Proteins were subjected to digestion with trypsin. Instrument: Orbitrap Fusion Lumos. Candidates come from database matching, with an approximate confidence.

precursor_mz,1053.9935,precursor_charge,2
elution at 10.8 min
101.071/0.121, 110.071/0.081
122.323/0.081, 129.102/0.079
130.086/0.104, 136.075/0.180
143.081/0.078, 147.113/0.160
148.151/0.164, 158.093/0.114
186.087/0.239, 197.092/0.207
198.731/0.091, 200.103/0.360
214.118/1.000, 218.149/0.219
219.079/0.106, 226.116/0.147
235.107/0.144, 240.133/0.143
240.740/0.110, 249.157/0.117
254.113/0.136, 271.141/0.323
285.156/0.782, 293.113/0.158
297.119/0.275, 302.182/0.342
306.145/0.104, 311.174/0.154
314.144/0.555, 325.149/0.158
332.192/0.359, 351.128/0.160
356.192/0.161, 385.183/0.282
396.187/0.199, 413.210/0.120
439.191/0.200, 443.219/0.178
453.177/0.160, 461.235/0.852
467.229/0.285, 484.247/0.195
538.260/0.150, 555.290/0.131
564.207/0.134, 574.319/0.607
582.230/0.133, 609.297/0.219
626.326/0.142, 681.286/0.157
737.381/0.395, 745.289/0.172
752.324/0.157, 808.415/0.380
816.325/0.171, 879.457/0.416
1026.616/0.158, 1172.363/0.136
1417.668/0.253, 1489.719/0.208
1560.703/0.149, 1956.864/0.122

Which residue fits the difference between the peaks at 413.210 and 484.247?
The gap is 71.037, which matches alanine (A), residue mass 71.037.

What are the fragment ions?
Q immonium (101.071), y1-H2O (129.102), y1-NH3 (130.086), Y immonium (136.075), internal AA (143.081), y1 (147.113), internal NA-CO (158.093), internal NA (186.087), b2-NH3 (197.092), internal AQ (200.103), b2 (214.118), y2 (218.149), internal M(+15.99)A (219.079), internal AY (235.107), internal AQA (271.141), b3 (285.156), internal YE (293.113), internal AAY (306.145), internal NAQ (314.144), y3 (332.192), internal NAQA (385.183), b4-NH3 (396.187), b4 (413.210), y4-H2O (443.219), internal YM(+15.99)AA (453.177), y4 (461.235), b5-NH3 (467.229), b5 (484.247), b6-NH3 (538.260), b6 (555.290), y5 (574.319), b7-NH3 (609.297), b7 (626.326), y6 (737.381), y7 (808.415), y8 (879.457), y12-CH4SO (1417.668)

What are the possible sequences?
VNAQAAAYEYM(+15.99)AAYIENAK, almost certain

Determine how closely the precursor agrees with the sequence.
Calculation gives m/z 1053.9937, hence an error of -0.2 ppm.

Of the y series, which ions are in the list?
y1, y2, y3, y4, y5, y6, y7 and y8.

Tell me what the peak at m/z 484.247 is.
The peak at m/z 484.247 is b5: the first 5 residues (VNAQA), charge 1+.

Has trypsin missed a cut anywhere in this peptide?
None were missed.